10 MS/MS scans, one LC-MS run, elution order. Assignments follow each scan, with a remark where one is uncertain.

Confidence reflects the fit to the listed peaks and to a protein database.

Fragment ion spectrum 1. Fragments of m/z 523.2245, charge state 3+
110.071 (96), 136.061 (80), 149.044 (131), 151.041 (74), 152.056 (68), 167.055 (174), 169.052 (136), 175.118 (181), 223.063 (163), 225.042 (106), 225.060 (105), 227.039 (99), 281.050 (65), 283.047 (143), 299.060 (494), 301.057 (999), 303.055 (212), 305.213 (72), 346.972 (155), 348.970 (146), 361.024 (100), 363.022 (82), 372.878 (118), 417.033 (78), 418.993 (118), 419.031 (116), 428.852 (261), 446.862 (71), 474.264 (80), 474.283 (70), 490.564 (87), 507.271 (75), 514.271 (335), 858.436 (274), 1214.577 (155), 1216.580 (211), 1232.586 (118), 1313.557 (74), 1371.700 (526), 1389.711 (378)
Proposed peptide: (tmtpro)-SDS(ph)RGS(ph)PQGGR (confidence 0.85) / none of these (confidence 0.15)
Formula: C49[13C]7H97N19[15N]2O27P2
Precursor mass error: +0.2 ppm
Intensity explained: 11%
Bonds covered: 3 of 10
Marked peaks: y1 175.118 | cleaved tag 305.213 | precursor-H3PO4 3+ 490.564 | b2 507.271 | y5 514.271

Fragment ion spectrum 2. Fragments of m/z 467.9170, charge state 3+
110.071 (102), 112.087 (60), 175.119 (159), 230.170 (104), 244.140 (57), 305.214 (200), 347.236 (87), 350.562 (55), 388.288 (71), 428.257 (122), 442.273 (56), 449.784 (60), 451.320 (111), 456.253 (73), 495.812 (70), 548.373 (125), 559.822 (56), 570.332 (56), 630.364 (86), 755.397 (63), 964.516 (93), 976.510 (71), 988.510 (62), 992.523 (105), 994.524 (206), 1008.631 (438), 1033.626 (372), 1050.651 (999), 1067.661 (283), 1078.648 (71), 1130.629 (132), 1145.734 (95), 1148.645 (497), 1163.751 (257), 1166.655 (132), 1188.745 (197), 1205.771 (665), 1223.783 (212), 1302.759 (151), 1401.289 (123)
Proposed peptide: (tmtpro)-HS(ph)ASSPK(tmtpro) (confidence 0.35) / (tmtpro)-HSASS(ph)PK(tmtpro) (confidence 0.30) / (tmtpro)-HSAS(ph)SPK(tmtpro) (confidence 0.20)
The peaks do not settle the modification site.
Marked peaks, taking the likeliest candidate: immonium H 110.071 | cleaved tag 305.214 | b1 442.273 | y1 451.320 | y2 548.373

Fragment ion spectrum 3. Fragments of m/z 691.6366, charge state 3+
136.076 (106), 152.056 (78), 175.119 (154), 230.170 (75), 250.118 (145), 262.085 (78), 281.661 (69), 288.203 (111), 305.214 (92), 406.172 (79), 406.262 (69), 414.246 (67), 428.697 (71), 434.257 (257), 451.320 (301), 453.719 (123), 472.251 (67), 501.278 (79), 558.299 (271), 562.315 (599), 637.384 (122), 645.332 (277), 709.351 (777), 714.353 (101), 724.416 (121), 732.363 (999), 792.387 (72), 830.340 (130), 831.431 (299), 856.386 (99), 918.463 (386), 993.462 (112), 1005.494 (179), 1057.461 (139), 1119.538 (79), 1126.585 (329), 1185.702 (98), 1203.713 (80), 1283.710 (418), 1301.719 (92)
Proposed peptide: (tmtpro)-EQM(ox)M(ox)NSSVSSGSGS(ph)LR (confidence 0.85) / (tmtpro)-EQM(ox)M(ox)NSSVSSGS(ph)GSLR (confidence 0.10)
The peaks do not settle the modification site.
Formula: C71[13C]7H135N22[15N]2O35PS2
Precursor mass error: +0.2 ppm
Intensity explained: 68%
Bonds covered: 8 of 15
Marked peaks, taking the likeliest candidate: y1 175.119 | M(ox)N internal 262.085 | y2 288.203 | cleaved tag 305.214 | a1 406.262 | y4-H3PO4 414.246 | b1 434.257 | y5-H3PO4 501.278 | y6-H3PO4 558.299 | b2 562.315 | y7-H3PO4 645.332 | b3 709.351 | y8-H3PO4 732.363 | b4-CH4SO 792.387 | y8 830.340 | y9-H3PO4 831.431 | b4 856.386 | y10-H3PO4 918.463 | b6-CH4SO 993.462 | y11-H3PO4 1005.494 | b6 1057.461 | y12-H3PO4 1119.538

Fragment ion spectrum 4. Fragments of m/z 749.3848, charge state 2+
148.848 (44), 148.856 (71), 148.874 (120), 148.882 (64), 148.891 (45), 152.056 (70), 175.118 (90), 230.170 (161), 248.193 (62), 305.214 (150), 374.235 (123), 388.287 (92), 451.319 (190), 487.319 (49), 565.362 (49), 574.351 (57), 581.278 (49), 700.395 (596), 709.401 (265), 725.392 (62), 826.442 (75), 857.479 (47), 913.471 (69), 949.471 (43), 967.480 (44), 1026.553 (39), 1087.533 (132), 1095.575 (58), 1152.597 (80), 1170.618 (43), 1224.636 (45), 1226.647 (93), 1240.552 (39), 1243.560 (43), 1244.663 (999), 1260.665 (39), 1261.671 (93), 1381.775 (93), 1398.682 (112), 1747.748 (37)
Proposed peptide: (tmtpro)-S(ph)LSTC(cam)NK(tmtpro) (confidence 0.99)
Formula: C47[13C]14H107N12[15N]4O22PS
Precursor mass error: -0.3 ppm
Intensity explained: 30%
Bonds covered: 6 of 6
Marked peaks: cleaved tag 305.214 | y1 451.319 | b2-H3PO4 487.319 | y2 565.362 | b3-H3PO4 574.351 | precursor-H3PO4 2+ 700.395 | y3 725.392 | y4 826.442 | y5 913.471 | b6-H3PO4 949.471 | y6 1026.553

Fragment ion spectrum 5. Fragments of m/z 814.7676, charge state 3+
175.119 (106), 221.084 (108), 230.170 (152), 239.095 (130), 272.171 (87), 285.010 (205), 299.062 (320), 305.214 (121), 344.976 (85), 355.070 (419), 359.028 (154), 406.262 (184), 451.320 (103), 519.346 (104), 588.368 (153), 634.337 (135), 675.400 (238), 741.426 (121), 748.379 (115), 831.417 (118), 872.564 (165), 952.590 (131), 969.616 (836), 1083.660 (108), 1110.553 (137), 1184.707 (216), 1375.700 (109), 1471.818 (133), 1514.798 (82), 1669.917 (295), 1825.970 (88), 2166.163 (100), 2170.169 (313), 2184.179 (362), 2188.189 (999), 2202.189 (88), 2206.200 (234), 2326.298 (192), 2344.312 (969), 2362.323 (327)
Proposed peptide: (tmtpro)-TLSS(ph)PTGTETNPPK(tmtpro)APR (confidence 0.65) / (tmtpro)-TLS(ph)SPTGTETNPPK(tmtpro)APR (confidence 0.30)
The peaks do not settle the modification site.
Marked peaks, taking the likeliest candidate: y1 175.119 | y2 272.171 | cleaved tag 305.214 | b1 406.262 | b2 519.346 | b3-H2O 588.368 | b4-H3PO4 675.400 | y5 872.564 | y6-NH3 952.590 | y6 969.616 | y7 1083.660 | y8 1184.707 | b11-H3PO4 1375.700 | y11 1471.818 | y13 1669.917 | y15-H3PO4 1825.970

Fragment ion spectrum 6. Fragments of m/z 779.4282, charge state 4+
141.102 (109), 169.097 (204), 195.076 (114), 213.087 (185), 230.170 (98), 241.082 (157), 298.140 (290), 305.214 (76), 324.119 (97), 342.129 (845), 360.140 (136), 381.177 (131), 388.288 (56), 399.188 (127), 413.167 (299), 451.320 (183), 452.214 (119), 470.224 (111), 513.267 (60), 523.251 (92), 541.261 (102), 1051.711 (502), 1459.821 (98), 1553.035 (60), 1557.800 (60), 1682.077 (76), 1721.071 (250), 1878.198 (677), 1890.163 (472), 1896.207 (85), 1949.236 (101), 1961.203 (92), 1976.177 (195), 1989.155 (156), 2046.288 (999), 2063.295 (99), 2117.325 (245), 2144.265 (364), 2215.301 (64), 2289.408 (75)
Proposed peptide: (ac)-SETAPAETAAPAPVEK(tmtpro)S(ph)PAK(tmtpro)K(tmtpro) (confidence 0.99)
Formula: C116[13C]21H228N27[15N]6O45P
Precursor mass error: +0.2 ppm
Intensity explained: 73%
Bonds covered: 6 of 20
Marked peaks: AP-CO internal 141.102 | AP internal 169.097 | b2-H2O 241.082 | PAE internal 298.140 | cleaved tag 305.214 | b3-H2O 342.129 | b3 360.140 | ETAP internal 399.188 | b4-H2O 413.167 | y1 451.320 | PAETA internal 470.224 | PAETAA internal 541.261 | y4 1051.711 | y6-H3PO4 1553.035 | y7-H3PO4 1682.077 | y9-H3PO4 1878.198 | y10-H3PO4 1949.236 | y9 1976.177 | y11-H3PO4 2046.288 | y12-H3PO4 2117.325 | y11 2144.265 | y12 2215.301 | y14-H3PO4 2289.408

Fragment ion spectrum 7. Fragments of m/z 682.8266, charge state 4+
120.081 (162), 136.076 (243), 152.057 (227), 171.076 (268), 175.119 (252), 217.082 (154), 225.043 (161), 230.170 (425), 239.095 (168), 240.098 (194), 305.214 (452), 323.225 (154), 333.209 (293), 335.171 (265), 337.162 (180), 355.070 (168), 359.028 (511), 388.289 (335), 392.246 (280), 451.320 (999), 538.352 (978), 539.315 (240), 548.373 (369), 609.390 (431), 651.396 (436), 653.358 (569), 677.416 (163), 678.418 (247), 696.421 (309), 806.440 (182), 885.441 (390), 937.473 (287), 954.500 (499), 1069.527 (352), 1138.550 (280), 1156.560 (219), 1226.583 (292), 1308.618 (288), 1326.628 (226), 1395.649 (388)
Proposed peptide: (tmtpro)-SFNYS(ph)PSSSTSEVSSTSASK(tmtpro) (confidence 0.90)
Formula: C100[13C]14H181N24[15N]4O46P
Precursor mass error: -0.0 ppm
Intensity explained: 48%
Bonds covered: 7 of 19
Marked peaks: immonium F 120.081 | immonium Y 136.076 | SE internal 217.082 | cleaved tag 305.214 | b1 392.246 | y1 451.320 | y2 538.352 | b2 539.315 | y3 609.390 | b3 653.358 | y4 696.421 | b5-H3PO4 885.441 | y7-NH3 954.500 | b7-H3PO4 1069.527 | b8-H3PO4 1156.560

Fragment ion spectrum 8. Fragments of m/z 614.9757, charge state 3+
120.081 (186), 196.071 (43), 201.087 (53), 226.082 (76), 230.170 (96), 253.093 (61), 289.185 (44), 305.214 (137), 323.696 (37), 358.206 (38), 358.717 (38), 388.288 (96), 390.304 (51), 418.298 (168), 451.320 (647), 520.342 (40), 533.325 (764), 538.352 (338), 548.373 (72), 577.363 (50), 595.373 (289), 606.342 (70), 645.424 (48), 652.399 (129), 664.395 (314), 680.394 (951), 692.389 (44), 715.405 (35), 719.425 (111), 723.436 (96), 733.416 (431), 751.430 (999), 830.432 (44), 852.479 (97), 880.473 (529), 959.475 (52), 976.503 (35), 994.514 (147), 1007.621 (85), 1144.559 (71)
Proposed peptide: (tmtpro)-LDFAENSS(ph)GSK(tmtpro) (confidence 0.90) / (tmtpro)-LDFAENS(ph)SGSK(tmtpro) (confidence 0.05)
The peaks do not settle the modification site.
Formula: C64[13C]14H126N15[15N]4O29P
Precursor mass error: -0.3 ppm
Intensity explained: 85%
Bonds covered: 9 of 10
Marked peaks, taking the likeliest candidate: immonium F 120.081 | AE internal 201.087 | y3-H2O 2+ 289.185 | cleaved tag 305.214 | a1 390.304 | b1 418.298 | y1 451.320 | y2-H2O 520.342 | b2 533.325 | y2 538.352 | y3-H2O 577.363 | y3 595.373 | a3 652.399 | y4-H3PO4 664.395 | b3 680.394 | a4 723.436 | b4-H2O 733.416 | b4 751.430 | a5 852.479 | b5 880.473 | b6-H2O 976.503 | b6 994.514

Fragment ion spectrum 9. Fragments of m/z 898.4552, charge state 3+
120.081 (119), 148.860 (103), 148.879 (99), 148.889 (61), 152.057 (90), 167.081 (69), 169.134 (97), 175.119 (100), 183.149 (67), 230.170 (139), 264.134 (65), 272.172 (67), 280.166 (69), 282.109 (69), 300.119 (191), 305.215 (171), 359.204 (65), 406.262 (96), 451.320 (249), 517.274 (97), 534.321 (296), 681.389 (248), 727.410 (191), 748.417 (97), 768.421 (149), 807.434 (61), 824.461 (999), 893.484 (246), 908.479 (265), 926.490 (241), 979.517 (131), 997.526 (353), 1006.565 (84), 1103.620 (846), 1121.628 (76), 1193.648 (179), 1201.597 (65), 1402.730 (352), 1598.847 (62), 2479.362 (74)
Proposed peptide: (tmtpro)-TQFSGTAPVPSDPLS(ph)PPLSASPR (confidence 0.99)
Formula: C110[13C]7H187N28[15N]2O40P
Precursor mass error: +0.1 ppm
Intensity explained: 81%
Bonds covered: 14 of 22
Marked peaks: immonium F 120.081 | y1 175.119 | y2 272.172 | PSD-H2O internal 282.109 | PSD internal 300.119 | cleaved tag 305.215 | y3 359.204 | b1 406.262 | y5 517.274 | b2 534.321 | b3 681.389 | y7 727.410 | b4 768.421 | b5-H2O 807.434 | y8 824.461 | y9-H3PO4 893.484 | b6-H2O 908.479 | b6 926.490 | b7-H2O 979.517 | b7 997.526 | y10-H3PO4 1006.565 | y11-H3PO4 1103.620 | b9 1193.648 | y11 1201.597 | y14-H3PO4 1402.730 | y16-H3PO4 1598.847

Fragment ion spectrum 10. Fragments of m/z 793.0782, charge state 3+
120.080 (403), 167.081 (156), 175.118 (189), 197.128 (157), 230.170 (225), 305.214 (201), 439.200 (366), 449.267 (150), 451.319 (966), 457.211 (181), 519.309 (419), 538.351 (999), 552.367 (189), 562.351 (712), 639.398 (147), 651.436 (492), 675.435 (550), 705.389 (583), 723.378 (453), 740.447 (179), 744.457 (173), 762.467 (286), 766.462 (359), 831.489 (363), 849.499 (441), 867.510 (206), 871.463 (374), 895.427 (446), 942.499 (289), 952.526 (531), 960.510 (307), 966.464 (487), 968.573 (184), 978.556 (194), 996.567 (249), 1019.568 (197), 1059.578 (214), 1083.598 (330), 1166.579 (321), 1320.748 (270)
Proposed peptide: (tmtpro)-SGLLSSFSLS(ph)M(ox)TDLSK(tmtpro) (confidence 0.95) / (tmtpro)-SGLLSSFS(ph)LSM(ox)TDLSK(tmtpro) (confidence 0.05)
The peaks do not settle the modification site.
Formula: C88[13C]14H172N19[15N]4O36PS
Precursor mass error: -0.7 ppm
Intensity explained: 52%
Bonds covered: 12 of 15
Marked peaks, taking the likeliest candidate: immonium F 120.080 | cleaved tag 305.214 | b2 449.267 | y1 451.319 | y2 538.351 | b3 562.351 | y3 651.436 | b4 675.435 | b5-H2O 744.457 | b5 762.467 | y4 766.462 | b6-H2O 831.489 | b6 849.499 | y5 867.510 | a7 968.573 | b7-H2O 978.556 | b7 996.567 | b8 1083.598

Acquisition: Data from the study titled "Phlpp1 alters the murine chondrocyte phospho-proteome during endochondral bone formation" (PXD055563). The sample material stems from Mus musculus. Sample conditions: material: chondrocytes; extract: phosphopeptide enriched (Fe-NTA); fraction: 10. Digested with trypsin. Acquisition instrument: Orbitrap Fusion Lumos.